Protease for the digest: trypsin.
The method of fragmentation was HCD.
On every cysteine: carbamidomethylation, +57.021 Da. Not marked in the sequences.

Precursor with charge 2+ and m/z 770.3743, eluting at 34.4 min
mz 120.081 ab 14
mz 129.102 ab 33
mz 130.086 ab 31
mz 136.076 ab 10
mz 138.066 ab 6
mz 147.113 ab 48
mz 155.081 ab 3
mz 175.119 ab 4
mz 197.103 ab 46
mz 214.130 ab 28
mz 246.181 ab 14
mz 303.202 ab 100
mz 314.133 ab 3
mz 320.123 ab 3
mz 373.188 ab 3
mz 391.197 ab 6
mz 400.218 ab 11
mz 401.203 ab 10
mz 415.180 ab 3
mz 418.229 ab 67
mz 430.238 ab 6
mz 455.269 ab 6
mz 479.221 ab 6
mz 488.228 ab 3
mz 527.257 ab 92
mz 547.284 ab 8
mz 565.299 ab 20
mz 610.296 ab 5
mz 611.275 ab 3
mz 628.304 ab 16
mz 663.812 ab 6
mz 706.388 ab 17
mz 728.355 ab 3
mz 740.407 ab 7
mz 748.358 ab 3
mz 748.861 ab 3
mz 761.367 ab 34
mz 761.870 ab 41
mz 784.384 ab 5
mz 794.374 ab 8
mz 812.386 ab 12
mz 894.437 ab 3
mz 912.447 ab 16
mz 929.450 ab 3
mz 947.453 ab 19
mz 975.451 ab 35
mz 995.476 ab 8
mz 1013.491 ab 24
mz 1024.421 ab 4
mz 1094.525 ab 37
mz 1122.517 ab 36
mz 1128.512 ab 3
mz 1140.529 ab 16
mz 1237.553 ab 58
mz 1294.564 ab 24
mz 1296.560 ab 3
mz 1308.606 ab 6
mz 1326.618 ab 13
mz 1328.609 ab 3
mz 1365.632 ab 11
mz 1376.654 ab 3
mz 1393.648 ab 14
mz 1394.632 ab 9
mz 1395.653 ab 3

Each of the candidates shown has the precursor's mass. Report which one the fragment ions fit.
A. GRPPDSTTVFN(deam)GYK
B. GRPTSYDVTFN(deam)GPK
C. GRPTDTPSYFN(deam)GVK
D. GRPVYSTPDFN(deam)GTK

C. Matched fragment ions of the b and y series: 8 for A, 6 for B, 21 for C and 5 for D.

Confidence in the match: 0.99
Fragment ions:
y1	147.113
y2	246.181
y3	303.202
y4	418.229
y5	565.299
y6	728.355
y8	912.447
y9	1013.491
y10	1128.512
y12	1326.618
y12++	663.812
b2	214.130
b5	527.257
b6	628.304
b8	812.386
b9	975.451
b9++	488.228
b10	1122.517
b11	1237.553
b12	1294.564
b13	1393.648
y1-H2O	129.102
y1-NH3	130.086
y4-H2O	400.218
y4-NH3	401.203
y8-H2O	894.437
y9-H2O	995.476
y12-H2O	1308.606
b2-NH3	197.103
b6-H2O	610.296
b6-NH3	611.275
b8-H2O	794.374
b9-H2O++	479.221
a9	947.453
a10	1094.525
a13	1365.632
prec-H2O++	761.367
prec-NH3++	761.870
int. PTD	314.133
int. FN(deam)G	320.123
int. PTDT	415.180
F immonium	120.081
Y immonium	136.076